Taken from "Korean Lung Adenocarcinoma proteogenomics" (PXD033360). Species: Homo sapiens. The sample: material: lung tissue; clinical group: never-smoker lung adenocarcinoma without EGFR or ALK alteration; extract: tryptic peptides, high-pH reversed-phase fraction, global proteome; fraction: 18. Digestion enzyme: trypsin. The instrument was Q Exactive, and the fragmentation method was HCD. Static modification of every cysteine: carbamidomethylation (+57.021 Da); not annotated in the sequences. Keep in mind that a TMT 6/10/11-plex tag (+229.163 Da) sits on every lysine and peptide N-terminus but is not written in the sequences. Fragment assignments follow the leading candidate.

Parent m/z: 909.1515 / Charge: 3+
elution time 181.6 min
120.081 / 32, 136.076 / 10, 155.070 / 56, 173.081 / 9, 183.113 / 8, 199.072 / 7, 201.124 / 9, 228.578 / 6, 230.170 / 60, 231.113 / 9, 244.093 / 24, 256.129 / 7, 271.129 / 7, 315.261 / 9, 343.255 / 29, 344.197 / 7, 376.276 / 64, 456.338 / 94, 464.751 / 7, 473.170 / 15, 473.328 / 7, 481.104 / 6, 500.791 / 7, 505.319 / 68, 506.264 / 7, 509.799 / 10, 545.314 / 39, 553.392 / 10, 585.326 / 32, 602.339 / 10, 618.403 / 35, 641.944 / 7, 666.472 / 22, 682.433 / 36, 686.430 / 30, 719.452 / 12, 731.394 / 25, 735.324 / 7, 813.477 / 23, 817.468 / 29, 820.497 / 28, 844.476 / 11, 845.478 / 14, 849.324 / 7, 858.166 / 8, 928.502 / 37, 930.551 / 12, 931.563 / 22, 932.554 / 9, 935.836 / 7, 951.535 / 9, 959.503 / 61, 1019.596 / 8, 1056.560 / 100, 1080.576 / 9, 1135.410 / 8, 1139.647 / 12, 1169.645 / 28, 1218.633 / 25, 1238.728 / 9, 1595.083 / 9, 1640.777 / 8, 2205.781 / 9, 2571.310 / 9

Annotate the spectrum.
376.276 -> y1 +K, 505.319 -> y2 +E, 618.403 -> y3 +L, 719.452 -> y4 +T, 820.497 -> y5 +T, 951.535 -> y6 +M, 1080.576 -> y7 +E, 343.255 -> b1 +L, 456.338 -> b2 +I, 553.392 -> b3 +P, 682.433 -> b4 +E, 813.477 -> b5 +M, 928.502 -> b6 +D, 1056.560 -> b7 +Q, 1169.645 -> b8 +I, 315.261 -> a1, 244.093 -> int(DQ), 473.170 -> int(PEMD), 120.081 -> imm(F), 230.170 -> intact tag

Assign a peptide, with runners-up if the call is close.
  LIPEMDQIFTEVEMTTLEK - confident, 99%

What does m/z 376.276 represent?
The signal at m/z 376.276 corresponds to y1, namely the last residue (K), charge 1+.

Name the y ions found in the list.
y1, y2, y3, y4, y5, y6 and y7.

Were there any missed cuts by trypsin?
There are none.